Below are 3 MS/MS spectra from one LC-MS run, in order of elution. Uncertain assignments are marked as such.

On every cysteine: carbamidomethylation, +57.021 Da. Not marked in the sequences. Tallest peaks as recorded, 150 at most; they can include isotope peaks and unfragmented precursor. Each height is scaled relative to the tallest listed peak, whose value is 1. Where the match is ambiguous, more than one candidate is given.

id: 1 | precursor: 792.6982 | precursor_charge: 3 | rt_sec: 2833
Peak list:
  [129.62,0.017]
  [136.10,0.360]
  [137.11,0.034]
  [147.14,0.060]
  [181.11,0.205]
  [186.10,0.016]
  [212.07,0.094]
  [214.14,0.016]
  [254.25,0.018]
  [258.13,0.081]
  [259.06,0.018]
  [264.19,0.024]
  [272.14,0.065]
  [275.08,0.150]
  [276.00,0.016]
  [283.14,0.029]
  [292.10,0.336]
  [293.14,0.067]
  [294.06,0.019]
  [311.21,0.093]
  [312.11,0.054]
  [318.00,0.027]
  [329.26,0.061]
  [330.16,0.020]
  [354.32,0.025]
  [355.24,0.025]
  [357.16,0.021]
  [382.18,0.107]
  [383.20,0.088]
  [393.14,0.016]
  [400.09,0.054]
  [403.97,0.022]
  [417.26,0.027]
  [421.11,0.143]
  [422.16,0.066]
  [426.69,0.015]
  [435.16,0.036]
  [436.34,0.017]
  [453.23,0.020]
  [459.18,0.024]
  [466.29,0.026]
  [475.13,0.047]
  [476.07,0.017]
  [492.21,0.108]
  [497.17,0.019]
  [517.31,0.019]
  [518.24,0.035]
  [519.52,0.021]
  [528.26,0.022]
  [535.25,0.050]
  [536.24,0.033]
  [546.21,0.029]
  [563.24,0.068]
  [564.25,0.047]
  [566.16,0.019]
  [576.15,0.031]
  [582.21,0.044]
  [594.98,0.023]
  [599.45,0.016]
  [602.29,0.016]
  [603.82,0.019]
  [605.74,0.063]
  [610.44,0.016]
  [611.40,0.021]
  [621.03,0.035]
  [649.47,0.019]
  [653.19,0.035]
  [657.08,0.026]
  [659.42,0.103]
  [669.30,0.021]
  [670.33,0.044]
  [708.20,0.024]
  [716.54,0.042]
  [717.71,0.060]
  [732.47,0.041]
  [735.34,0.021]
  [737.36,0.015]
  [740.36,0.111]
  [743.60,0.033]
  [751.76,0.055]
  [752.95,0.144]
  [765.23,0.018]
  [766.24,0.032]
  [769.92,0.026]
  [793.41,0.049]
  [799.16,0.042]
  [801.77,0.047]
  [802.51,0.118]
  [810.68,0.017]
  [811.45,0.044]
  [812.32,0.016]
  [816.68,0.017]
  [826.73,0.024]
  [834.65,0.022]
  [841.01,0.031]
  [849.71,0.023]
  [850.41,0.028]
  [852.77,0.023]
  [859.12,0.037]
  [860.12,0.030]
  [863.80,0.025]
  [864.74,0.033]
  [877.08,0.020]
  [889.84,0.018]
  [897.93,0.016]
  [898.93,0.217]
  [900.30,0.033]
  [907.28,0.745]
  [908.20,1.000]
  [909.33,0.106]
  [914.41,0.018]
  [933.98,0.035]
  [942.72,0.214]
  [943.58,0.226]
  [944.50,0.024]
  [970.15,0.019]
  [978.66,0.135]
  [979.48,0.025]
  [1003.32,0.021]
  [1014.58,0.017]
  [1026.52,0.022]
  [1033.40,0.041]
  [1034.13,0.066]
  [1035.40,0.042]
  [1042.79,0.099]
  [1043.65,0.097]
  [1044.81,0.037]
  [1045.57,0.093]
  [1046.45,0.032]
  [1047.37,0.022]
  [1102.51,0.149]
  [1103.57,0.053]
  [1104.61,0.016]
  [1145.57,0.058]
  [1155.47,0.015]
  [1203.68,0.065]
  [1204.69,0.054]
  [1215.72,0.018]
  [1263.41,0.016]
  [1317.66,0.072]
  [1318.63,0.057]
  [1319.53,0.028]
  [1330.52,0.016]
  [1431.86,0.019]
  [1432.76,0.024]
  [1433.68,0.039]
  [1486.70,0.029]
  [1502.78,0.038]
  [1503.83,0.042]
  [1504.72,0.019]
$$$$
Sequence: YQEAAPNVAN(+0.98)NTGPHAASCFGAK (confidence 0.60) / YQEAAPNVANN(+0.98)TGPHAASCFGAK (confidence 0.20) / YQEAAPN(+0.98)VANNTGPHAASCFGAK (confidence 0.10)
Same sequence; the site is what is uncertain.
From protein: Catenin delta-1 (CTNND1, O60716)
Taxon: Homo sapiens
Precursor neutral mass: 2375.073 Da
Annotation (best match): y18^2+ 907.28; Y immonium 136.10; b2 292.10; y19^2+ 942.72; y3 or b2-NH3 275.08; y11 1102.51; b3 421.11; y20^2+ 978.66; y7 740.36; b4 492.21; y13^2+ 659.42; y21^2+ or b20-H2O^2+ 1042.79; y4^2+ 212.07; y10 1045.57; y3-NH3 258.13; y13 1317.66; b5 563.24; y12 1203.68; y1 147.14; y13 isotope 1318.63; y12 isotope 1204.69; y11 isotope 1103.57; y8 811.45; y5 582.21; y10 isotope 1046.45; b5-NH3 546.21; a2 264.19; y14 1432.76; y6 669.30; y8 isotope 812.32

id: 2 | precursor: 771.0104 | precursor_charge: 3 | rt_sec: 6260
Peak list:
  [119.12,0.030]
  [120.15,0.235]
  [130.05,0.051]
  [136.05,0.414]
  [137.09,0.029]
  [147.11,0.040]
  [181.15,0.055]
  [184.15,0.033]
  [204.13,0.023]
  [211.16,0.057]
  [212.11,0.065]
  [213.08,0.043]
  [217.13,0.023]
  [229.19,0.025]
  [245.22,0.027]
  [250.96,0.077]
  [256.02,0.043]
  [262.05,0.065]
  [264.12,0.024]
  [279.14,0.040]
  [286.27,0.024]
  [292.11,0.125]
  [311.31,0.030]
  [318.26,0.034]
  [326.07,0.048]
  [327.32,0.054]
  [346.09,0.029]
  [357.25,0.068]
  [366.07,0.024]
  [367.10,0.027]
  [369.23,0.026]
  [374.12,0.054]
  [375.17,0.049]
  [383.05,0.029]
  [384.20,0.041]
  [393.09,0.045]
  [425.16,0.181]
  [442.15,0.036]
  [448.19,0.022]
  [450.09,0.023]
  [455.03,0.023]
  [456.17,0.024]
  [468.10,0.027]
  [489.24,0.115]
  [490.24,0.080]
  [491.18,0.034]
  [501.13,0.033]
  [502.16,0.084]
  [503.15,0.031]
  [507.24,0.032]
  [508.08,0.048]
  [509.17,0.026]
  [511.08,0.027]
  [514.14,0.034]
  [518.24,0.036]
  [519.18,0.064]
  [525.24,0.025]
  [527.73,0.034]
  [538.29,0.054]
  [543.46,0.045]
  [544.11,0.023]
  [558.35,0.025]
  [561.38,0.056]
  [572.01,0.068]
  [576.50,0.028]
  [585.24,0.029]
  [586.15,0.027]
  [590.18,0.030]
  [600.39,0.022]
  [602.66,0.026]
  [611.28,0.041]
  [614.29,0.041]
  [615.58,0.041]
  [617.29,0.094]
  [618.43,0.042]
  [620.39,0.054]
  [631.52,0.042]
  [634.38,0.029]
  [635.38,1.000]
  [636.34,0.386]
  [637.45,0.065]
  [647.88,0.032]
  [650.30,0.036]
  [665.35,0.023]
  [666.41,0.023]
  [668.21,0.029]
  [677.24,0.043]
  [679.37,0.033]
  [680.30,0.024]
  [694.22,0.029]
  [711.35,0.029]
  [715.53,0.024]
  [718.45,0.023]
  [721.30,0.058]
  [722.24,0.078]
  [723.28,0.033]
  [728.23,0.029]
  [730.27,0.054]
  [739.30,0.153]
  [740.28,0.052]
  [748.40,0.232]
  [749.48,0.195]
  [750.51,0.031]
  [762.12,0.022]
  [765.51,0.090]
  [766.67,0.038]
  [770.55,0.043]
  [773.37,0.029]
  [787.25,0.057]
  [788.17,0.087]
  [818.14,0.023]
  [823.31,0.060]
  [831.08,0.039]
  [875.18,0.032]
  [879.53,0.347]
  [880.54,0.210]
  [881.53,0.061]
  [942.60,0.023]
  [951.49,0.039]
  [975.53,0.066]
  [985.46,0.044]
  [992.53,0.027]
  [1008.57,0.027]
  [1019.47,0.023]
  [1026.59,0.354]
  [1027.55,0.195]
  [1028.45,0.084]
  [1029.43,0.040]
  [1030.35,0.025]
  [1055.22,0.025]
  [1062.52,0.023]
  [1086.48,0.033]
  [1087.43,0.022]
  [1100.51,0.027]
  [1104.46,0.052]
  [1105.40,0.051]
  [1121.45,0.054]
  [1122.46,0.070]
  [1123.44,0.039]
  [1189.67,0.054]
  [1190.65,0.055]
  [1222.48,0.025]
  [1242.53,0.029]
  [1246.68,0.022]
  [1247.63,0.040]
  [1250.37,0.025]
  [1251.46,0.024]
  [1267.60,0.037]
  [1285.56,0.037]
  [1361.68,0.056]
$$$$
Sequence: YQTDCAPNN(+0.98)GYFMIPLYDK (confidence 0.60) / YQTDCAPN(+0.98)NGYFMIPLYDK (confidence 0.05)
Same sequence; the site is what is uncertain.
Precursor neutral mass: 2310.009 Da
Annotation (best match): y5 635.38; Y immonium 136.05; y5 isotope 636.34; y8 1026.59; y7 879.53; F immonium 120.15; y6 748.40; y7 isotope 880.54; y8 isotope 1027.55; y3 425.16; b6 739.30; b2 292.11; y5-H2O 617.29; b10 1122.46; b6-H2O 721.30; y11 1361.68; y4 538.29; y9 1189.67; b6 isotope 740.28; y5-H2O isotope 618.43; y1 147.11; b10 isotope 1123.44; b11 1285.56; b5-H2O 650.30; b5 668.21; y8-H2O 1008.57; a2 264.12; y10 1246.68

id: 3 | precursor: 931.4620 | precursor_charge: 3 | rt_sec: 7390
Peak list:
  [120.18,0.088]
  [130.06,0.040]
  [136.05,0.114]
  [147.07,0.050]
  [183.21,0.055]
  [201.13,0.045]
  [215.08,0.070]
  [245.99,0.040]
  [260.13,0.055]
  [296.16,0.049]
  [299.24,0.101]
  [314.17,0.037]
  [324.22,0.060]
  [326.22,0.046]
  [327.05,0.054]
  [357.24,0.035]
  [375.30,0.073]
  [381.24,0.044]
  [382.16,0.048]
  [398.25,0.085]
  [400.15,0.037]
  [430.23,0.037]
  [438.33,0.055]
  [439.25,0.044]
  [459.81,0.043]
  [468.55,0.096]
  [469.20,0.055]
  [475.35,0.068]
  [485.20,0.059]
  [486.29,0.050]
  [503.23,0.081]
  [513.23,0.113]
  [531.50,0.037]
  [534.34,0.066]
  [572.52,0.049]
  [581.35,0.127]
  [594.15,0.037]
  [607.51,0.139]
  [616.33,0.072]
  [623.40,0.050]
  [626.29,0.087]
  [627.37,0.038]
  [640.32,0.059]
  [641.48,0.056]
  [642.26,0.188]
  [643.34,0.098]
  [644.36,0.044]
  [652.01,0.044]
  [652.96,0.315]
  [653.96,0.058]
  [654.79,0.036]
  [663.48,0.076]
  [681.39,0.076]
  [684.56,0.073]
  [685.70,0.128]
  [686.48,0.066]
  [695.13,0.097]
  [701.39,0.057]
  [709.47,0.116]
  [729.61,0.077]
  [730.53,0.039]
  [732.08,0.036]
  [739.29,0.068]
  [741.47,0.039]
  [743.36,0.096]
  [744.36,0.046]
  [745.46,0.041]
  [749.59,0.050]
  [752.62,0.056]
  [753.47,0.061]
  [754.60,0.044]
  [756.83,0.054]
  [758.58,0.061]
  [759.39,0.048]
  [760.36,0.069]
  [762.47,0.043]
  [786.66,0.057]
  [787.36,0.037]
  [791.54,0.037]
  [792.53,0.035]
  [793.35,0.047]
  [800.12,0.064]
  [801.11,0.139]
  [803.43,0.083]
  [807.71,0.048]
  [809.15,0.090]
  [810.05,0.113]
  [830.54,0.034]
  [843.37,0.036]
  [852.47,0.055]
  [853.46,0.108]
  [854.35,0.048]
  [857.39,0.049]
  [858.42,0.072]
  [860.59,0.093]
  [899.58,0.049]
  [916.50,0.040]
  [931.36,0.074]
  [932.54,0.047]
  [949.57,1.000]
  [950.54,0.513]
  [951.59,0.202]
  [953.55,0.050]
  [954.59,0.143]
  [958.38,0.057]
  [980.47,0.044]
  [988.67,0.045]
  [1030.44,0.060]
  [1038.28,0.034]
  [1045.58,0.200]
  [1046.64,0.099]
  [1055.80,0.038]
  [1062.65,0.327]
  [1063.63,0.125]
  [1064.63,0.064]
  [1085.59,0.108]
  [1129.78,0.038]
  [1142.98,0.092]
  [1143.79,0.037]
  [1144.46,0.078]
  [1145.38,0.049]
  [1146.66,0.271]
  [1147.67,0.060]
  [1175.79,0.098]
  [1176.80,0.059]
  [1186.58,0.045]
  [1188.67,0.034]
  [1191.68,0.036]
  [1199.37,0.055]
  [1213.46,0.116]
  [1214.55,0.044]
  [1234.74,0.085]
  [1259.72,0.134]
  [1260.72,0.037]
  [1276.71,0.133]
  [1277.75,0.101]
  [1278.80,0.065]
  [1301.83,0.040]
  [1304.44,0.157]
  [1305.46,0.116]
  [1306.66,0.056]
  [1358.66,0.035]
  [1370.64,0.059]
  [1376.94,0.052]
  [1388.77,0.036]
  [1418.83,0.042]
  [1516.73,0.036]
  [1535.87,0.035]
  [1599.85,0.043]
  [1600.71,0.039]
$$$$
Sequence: HDFIETN(+0.98)GDNCLVTLLPLLNMAYK (confidence 0.90)
PTMs: deamidation on N7
Calculated mass: 2791.3561 Da
Error: +2.9 ppm
From protein: Plasmanylethanolamine desaturase 1 (PEDS1, A5PLL7)
Taxon: Homo sapiens
Precursor neutral mass: 2791.364 Da
Annotation: y8 949.57; y8 isotope 950.54; y9 1062.65; b11^2+ 652.96; y9-NH3 1045.58; b5 642.26; b11 1304.44; y11-NH3 1259.72; y11 1276.71; y9 isotope 1063.63; b12^2+ 709.47; b11 isotope 1305.46; Y immonium 136.05; b4 513.23; y11 isotope 1277.75; y9-NH3 isotope 1046.64; y10 1175.79; b5 isotope 643.34; b6 743.36; b14^2+ 809.15; F immonium 120.18; y5 626.29; b10 1144.46; b7 858.42; y6 739.29; b9 1030.44; y10 isotope 1176.80; y7 852.47; y1 147.07; b10 isotope 1145.38; b3-H2O 382.16; b6 isotope 744.36; y3 381.24; y1-NH3 130.06; y5 isotope 627.37; y11-NH3 isotope 1260.72; b3 400.15

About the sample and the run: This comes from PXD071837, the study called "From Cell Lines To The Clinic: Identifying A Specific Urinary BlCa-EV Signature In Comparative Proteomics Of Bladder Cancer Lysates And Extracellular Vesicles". Species: Homo sapiens. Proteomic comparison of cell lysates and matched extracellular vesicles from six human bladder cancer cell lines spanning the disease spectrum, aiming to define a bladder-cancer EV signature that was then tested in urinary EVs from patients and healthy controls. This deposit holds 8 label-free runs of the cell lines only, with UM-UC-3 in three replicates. Enzyme used for proteolysis: trypsin. Fragmentation: HCD; instrument: Orbitrap Eclipse. The fragment scans are low resolution (about ±0.5 m/z).